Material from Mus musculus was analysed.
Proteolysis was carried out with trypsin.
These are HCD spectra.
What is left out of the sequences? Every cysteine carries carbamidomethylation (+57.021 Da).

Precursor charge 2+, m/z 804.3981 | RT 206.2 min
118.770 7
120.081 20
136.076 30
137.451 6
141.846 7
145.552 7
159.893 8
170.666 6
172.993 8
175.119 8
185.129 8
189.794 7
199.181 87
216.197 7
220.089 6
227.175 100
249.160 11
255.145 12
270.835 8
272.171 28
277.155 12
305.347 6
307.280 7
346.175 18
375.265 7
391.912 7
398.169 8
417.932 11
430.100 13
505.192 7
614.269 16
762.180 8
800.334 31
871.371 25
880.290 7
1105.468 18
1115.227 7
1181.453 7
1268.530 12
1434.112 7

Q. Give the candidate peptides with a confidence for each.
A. LLIYSFAGEY(+79.97)VPR
ID confidence: 99%

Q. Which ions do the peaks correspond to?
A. b(2) = 227.175; a(2) = 199.181; y(6) = 800.334; Y immonium = 136.076; y(2) = 272.171; y(7) = 871.371; F immonium = 120.081; y(9) = 1105.468; y(4) = 614.269; int(GEY(+79.97)) = 430.100; y(10) = 1268.530; y(2)-NH3 = 255.145; int(IY) = 277.155; int(IY-CO) = 249.160; int(YSF) = 398.169; y(1) = 175.119

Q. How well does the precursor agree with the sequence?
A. The calculated m/z is 804.3971, so the error is +1.2 ppm.

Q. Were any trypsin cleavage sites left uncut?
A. No missed sites.

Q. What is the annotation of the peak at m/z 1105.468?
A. m/z 1105.468 represents y(9), namely the last 9 residues (SFAGEYVPR), charge 1+.